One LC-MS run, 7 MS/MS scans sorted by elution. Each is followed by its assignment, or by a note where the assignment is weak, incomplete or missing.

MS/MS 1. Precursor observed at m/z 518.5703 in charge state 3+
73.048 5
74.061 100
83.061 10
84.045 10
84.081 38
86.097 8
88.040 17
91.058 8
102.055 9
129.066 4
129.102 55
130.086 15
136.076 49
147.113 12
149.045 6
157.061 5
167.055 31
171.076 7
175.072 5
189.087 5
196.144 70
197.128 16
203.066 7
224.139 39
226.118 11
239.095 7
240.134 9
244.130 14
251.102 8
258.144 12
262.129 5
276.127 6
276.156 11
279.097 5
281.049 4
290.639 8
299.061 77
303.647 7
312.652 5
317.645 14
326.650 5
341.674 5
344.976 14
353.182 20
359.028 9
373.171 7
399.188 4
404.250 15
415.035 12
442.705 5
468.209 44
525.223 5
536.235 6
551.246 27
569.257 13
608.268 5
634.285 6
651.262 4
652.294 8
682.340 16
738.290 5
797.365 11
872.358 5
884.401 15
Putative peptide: DGPFEYYTRYDK [0.80]
Neutral mass: 1552.689 Da
Marked peaks:
74.061: y1 2+
129.102: y1-H2O
136.076: immonium Y
84.081: immonium K-NH3
88.040: a1
682.340: y5
130.086: y1-NH3
244.130: y2-H2O
569.257: y8 2+
147.113: y1
84.045: immonium E-H2O
102.055: immonium E
634.285: y9-NH3 2+
341.674: y5 2+
872.358: b7

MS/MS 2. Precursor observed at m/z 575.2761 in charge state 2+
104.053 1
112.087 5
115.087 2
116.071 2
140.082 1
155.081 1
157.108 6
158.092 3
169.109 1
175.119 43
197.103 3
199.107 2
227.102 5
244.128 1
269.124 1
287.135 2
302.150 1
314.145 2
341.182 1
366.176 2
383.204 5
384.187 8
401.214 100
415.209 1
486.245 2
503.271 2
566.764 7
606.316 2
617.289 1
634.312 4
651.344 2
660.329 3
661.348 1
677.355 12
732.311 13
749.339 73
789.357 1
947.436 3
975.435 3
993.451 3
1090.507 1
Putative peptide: RGFAAMDPER [0.99]
Modifications: none
Chemical formula: C48H76N16O15S
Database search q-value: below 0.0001
Protein match: General stress protein GsiB (CCNA_01236, A0A0H3C7G4)
Position in protein: 21-30
Neutral mass: 1148.538 Da
Order not fixed by the main ion series: G2-F3, P8-E9
Marked peaks:
401.214: y3
749.339: b7
175.119: y1
732.311: b7-NH3
384.187: y3-NH3
566.764: precursor-NH3 2+
157.108: y1-H2O
112.087: immonium R-NH3
383.204: y3-H2O
227.102: int. PE
634.312: b6
993.451: y9
158.092: y1-NH3
197.103: b2-NH3
947.436: a9
975.435: b9
503.271: b5
287.135: y2-NH3
199.107: int. PE-CO
486.245: b5-NH3
606.316: a6
617.289: b6-NH3
415.209: b4-NH3
104.053: immonium M
789.357: y7

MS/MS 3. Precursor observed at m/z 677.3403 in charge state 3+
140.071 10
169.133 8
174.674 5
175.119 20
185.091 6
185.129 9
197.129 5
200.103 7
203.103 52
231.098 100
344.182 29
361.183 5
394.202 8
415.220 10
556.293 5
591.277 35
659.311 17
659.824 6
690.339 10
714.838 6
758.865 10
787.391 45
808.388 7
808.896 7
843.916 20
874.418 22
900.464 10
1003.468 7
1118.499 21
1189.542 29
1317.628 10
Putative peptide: TELAVAQKADESPVTEADR [0.99]
Modifications: none
Chemical formula: C84H140N24O34
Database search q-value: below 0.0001
Protein match: 3'(2'),5'-bisphosphate nucleotidase CysQ (cysQ, A0A0H3CCK9)
Position in protein: 35-53
Neutral mass: 2028.999 Da
Order not fixed by the main ion series: T1-E2, A6-Q7, T15-E16, A17-D18
Marked peaks:
231.098: b2
203.103: a2
787.391: y7
591.277: y5
1189.542: y11
344.182: b3
874.418: y8
1118.499: y10
843.916: y16 2+
175.119: y1
659.311: y12 2+
1317.628: y12
690.339: y6
900.464: y17 2+
415.220: b4
758.865: y14 2+
185.129: int. LA
169.133: int. PV-CO
394.202: y7 2+
200.103: int. AQ
1003.468: y9
714.838: y13-NH3 2+
185.091: int. SP
361.183: y3
197.129: int. PV

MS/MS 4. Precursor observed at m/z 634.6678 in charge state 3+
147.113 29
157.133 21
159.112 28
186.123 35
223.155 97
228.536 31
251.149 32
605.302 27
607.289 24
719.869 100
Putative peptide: HLNVPSIYVEREGGGFK [0.60]
Neutral mass: 1900.982 Da
Marked peaks:
719.869: y13 2+
223.155: a2
251.149: b2
147.113: y1

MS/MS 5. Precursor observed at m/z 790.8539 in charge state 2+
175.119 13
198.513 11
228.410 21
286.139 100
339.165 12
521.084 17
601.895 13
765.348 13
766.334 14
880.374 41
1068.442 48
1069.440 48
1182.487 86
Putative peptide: GDIINGMDFNEAER [0.90]
Modifications: none
Chemical formula: C65H101N19O25S
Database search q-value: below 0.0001
Protein match: Phospho-2-dehydro-3-deoxyheptonate aldolase (CCNA_02385, A0A0H3CBY3)
Position in protein: 135-148
Neutral mass: 1579.693 Da
Order not fixed by the main ion series: G1-I3, G6-M7, F9-E13
Marked peaks:
286.139: b3
1182.487: y10
1069.440: y9 isotope
1068.442: y9
880.374: y7
765.348: y6
175.119: y1

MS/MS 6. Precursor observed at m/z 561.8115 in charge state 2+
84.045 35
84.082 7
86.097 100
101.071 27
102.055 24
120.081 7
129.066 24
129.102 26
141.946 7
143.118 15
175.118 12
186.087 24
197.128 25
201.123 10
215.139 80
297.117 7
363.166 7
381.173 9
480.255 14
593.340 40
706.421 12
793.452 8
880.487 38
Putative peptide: EISSLLYAAR [0.99]
Modifications: none
Chemical formula: C50H83N13O16
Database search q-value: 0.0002
Protein match: tRNA dimethylallyltransferase (miaA, B8GXU1)
Position in protein: 130-139
Neutral mass: 1121.608 Da
Order not fixed by the main ion series: E1-I2, Y7-A9
Marked peaks:
86.097: immonium L/I
215.139: a2
593.340: y5
880.487: y8
84.045: immonium E-H2O
102.055: a1
480.255: y4
706.421: y6
175.118: y1
201.123: int. IS
793.452: y7

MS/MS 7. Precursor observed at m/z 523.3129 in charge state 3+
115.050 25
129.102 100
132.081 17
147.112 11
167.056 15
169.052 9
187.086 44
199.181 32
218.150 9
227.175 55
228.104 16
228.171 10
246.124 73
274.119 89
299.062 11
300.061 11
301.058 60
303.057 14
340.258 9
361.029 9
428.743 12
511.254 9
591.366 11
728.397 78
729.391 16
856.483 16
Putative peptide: SWLLLVKPEAAAAAK [0.90]
Modifications: none
Chemical formula: C74H122N18O19
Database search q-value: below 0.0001
Protein match: Peptidase, M16 family (CCNA_02721, A0A0H3CCX1)
Position in protein: 962-976
Neutral mass: 1566.917 Da
Order not fixed by the main ion series: S1-W2, L4-V6, P8-A13
Marked peaks:
129.102: y1-H2O
274.119: b2
728.397: y8
246.124: a2
856.483: y9
428.743: y9 2+
147.112: y1
591.366: y12 2+
511.254: int. PEAAAA
218.150: y2
340.258: int. LLL

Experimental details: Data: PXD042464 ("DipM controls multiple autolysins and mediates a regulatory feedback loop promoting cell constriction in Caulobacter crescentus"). Organism: Caulobacter vibrioides. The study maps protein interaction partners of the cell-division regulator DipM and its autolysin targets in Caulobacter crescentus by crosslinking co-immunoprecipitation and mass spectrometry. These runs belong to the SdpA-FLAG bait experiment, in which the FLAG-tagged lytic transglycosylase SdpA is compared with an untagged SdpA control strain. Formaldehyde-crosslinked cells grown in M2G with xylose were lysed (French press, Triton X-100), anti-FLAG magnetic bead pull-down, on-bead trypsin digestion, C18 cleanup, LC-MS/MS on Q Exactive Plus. Recorded for this sample: strain: NA1000 derivative; material: cells; extract: anti-FLAG co-immunoprecipitation after formaldehyde crosslinking. Proteins were cut into peptides with trypsin. MS/MS on Q Exactive Plus, fragmentation by HCD.